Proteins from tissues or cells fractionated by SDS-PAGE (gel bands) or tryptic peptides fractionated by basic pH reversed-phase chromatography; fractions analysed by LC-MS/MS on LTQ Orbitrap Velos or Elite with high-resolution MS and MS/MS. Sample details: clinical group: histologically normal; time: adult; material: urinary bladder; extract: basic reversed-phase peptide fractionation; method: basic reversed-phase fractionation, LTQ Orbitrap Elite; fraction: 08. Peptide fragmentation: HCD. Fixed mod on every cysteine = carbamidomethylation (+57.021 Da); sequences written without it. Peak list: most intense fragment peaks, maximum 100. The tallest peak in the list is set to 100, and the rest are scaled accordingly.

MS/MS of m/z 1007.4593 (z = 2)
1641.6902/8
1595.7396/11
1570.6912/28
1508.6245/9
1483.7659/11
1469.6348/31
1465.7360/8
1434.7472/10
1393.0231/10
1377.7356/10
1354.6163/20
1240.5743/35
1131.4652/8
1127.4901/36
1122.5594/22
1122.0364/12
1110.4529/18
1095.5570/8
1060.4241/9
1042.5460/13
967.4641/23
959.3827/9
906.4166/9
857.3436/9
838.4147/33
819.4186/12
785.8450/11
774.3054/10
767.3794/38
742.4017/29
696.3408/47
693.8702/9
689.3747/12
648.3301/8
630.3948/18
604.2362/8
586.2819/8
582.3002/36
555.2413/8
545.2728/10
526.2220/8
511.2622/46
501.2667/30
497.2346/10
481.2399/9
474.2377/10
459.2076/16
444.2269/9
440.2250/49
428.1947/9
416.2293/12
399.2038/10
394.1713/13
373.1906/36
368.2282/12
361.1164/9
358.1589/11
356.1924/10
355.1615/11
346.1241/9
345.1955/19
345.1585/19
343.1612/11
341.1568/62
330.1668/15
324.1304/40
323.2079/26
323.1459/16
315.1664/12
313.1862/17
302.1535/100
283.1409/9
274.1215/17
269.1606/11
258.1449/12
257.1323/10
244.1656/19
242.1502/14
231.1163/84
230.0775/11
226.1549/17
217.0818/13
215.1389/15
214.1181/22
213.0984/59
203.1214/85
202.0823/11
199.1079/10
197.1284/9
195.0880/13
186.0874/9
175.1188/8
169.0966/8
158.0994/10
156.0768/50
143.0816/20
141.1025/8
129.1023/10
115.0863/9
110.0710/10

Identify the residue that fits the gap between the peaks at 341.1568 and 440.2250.
The spacing of 99.0682 matches valine (V), whose residue mass is 99.0684.

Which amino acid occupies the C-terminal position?
Residue: histidine (H).

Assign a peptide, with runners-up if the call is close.
MVAAATN(deam)NLCEAANAAVQGH 0.95

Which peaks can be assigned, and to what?
110.0710 [immonium H], 115.0863 [internal AA-CO], 143.0816 [internal AA], 156.0768 [y1], 186.0874 [internal AN], 195.0880 [y2-H2O], 202.0823 [internal N(deam)N-CO], 203.1214 [a2], 213.0984 [y2], 214.1181 [internal AAA], 217.0818 [internal TN(deam)], 230.0775 [internal N(deam)N], 231.1163 [b2], 242.1502 [internal VAA], 274.1215 [internal LC], 302.1535 [b3], 313.1862 [internal VAAA], 315.1664 [internal AAAT], 323.1459 [y3-H2O], 324.1304 [y3-NH3], 341.1568 [y3], 343.1612 [internal N(deam)NL], 345.1955 [a4], 356.1924 [internal NAAV], 361.1164 [internal CEA], 373.1906 [b4], 416.2293 [a5], 440.2250 [y4], 444.2269 [b5], 511.2622 [y5], 545.2728 [b6], 555.2413 [y11-H2O^2+], 582.3002 [y6], 696.3408 [y7], 767.3794 [y8], 785.8450 [y15^2+], 838.4147 [y9], 967.4641 [y10], 1110.4529 [y11-NH3], 1127.4901 [y11], 1240.5743 [y12], 1354.6163 [y13], 1469.6348 [y14], 1570.6912 [y15]